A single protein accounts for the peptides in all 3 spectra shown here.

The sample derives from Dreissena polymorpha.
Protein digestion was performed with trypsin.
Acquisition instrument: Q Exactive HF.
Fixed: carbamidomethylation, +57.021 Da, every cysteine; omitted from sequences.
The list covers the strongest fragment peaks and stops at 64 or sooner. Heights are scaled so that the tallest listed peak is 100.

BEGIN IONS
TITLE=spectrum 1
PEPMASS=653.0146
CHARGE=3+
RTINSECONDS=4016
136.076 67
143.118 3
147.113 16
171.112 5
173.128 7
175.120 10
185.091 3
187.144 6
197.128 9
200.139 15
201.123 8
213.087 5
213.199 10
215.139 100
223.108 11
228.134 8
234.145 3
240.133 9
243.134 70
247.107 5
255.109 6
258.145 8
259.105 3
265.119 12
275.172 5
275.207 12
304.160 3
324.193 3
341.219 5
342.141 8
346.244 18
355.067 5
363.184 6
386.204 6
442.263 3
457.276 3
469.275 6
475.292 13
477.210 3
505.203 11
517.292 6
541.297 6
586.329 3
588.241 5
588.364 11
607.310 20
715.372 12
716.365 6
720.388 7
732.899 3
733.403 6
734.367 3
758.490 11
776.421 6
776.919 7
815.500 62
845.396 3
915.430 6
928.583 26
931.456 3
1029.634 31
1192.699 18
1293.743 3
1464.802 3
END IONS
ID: IEYSGGGTYTLGGLLEAKK (99%)
Fragment matches: 215.139 a2, 243.134 b2, 136.076 imm(Y), 815.500 y8, 1029.634 y10, 928.583 y9, 346.244 y3, 1192.699 y11, 147.113 y1, 200.139 int(AK), 475.292 y4, 275.207 y2, 265.119 int(TY), 588.364 y5, 228.134 int(LGG), 776.919 y16++ isotope, 776.421 y16++, 247.107 int(TY-H2O), 171.112 int(LG), 341.219 int(LGGL), 457.276 y4-H2O, 1464.802 y15, 143.118 int(LG-CO), 442.263 int(LEAK), 732.899 y15++, 1293.743 y12, 259.105 int(SGGG)

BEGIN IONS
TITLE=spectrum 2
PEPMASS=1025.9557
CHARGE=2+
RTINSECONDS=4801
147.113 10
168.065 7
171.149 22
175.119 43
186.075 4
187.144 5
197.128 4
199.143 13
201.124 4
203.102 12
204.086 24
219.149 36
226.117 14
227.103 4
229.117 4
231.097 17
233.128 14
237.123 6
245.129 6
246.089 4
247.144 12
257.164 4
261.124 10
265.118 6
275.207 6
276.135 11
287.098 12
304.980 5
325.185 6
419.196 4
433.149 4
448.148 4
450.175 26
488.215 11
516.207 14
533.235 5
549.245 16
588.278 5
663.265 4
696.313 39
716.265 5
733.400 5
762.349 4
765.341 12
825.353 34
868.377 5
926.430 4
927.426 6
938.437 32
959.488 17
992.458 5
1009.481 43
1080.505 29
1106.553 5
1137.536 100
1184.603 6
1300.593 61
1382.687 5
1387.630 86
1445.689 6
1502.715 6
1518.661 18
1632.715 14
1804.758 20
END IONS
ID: FVGDNMSYGAAIEFVCDR (99%)
Fragment matches: 1137.536 y10, 1387.630 y12, 1300.593 y11, 1009.481 y8, 175.119 y1, 696.313 y5, 219.149 a2, 825.353 y6, 938.437 y7, 1080.505 y9, 450.175 y3, 1804.758 y16, 1518.661 y13, 549.245 y4, 1632.715 y14, 516.207 b5-NH3, 287.098 int(GDN), 247.144 b2, 533.235 b5, 992.458 y8-NH3, 419.196 b4, 433.149 y3-NH3, 448.148 int(DNMS), 246.089 int(NM)

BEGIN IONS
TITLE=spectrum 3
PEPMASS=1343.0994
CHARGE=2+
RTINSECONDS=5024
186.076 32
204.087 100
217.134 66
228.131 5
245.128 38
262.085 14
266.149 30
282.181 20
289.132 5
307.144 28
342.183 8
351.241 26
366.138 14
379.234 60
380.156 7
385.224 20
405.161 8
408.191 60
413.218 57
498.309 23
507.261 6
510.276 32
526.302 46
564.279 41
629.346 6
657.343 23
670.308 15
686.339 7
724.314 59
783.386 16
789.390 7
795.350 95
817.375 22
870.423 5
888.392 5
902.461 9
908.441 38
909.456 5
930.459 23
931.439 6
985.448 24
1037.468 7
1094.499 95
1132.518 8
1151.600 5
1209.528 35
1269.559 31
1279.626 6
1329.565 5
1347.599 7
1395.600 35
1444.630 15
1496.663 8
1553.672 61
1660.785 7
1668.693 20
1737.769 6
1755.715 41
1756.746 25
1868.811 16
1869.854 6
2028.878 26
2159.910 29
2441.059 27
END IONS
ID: FPPAIMCLSDGTWDGEIACGVTCK (99%)
Fragment matches: 1094.499 y10, 795.350 y7, 217.134 a2, 1553.672 y14, 379.234 int(PPAI), 408.191 y3, 724.314 y6, 413.218 b4, 526.302 b5, 564.279 y5, 1755.715 y16, 245.128 b2, 908.441 y8, 1209.528 y11, 1395.600 y12, 510.276 int(PPAIM), 1269.559 y23++, 266.149 int(PPA), 2159.910 y19, 307.144 y2, 2441.059 y22, 930.459 b8, 657.343 b6, 498.309 a5, 817.375 b7, 1668.693 y15, 282.181 int(PAI), 385.224 a4, 1868.811 y17, 670.308 int(PPAIMC), 262.085 int(TC), 902.461 a8, 342.183 b3, 405.161 int(IMC), 1496.663 y13, 1132.518 b10, 1037.468 y9, 686.339 int(PAIMCL), 629.346 a6, 507.261 y4, 289.132 y2-H2O

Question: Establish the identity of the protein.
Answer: Sushi, von Willebrand factor type A, EGF and pentraxin domain-containing protein 1 (DPMN_082738, A0A9D3Y9T2).